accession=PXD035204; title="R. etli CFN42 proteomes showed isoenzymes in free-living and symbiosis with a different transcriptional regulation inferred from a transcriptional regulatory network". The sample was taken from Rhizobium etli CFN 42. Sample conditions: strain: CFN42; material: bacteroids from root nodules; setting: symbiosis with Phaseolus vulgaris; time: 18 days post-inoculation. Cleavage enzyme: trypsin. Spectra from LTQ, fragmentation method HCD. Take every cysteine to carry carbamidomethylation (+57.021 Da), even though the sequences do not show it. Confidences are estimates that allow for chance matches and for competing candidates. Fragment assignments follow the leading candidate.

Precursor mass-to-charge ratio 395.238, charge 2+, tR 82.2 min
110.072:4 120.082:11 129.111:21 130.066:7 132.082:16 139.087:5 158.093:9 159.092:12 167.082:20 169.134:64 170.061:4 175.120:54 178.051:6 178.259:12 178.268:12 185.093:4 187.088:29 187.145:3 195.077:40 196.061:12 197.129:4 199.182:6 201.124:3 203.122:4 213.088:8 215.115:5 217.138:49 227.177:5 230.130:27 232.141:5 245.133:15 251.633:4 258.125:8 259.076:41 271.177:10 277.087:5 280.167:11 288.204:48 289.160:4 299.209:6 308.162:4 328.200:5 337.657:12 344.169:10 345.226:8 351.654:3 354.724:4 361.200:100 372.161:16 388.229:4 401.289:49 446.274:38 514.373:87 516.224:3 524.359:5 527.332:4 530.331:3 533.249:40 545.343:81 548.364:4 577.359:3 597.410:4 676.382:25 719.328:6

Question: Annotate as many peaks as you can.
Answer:
158.093  y1-NH3
175.120  y1
215.115  y2-NH3
217.138  a2
232.141  y2
245.133  b2
328.200  y3-NH3
345.226  y3
446.274  y4
527.332  y5-H2O
545.343  y5
676.382  y6

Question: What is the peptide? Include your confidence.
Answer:
* LMVTLGR (0.90)
* LMVTIGR (0.10)

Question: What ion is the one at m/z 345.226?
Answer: m/z 345.226, ion y3, the last 3 residues (LGR), charge 1+.

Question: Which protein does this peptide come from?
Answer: Corrinoid adenosyltransferase (RHE_CH03790, Q2K3P8), residues 142 to 148.

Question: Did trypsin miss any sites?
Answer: Missed sites: 0.

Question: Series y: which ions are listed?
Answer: y1, y2, y3, y4, y5 and y6.